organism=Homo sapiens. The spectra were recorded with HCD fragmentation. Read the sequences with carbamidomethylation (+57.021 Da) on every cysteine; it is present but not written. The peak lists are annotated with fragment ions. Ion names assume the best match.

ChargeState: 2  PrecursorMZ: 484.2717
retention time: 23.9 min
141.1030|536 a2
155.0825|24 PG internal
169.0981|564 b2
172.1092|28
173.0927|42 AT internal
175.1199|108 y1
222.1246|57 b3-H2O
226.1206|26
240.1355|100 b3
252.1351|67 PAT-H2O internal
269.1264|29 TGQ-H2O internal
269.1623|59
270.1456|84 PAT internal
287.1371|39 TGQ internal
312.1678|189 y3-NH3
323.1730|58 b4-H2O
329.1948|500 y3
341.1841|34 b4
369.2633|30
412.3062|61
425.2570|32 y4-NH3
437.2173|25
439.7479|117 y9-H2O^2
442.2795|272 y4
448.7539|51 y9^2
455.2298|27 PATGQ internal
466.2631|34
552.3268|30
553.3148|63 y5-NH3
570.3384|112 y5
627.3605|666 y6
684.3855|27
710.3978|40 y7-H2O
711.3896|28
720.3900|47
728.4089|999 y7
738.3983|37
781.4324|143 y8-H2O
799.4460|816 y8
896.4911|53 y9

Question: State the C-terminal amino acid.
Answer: Arginine, written R.

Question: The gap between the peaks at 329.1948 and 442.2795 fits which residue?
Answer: Gap of 113.0847 observed, consistent with residue mass 113.0841 for leucine or isoleucine (L/I).

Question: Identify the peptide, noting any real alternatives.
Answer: APATGQLPGR, 0.99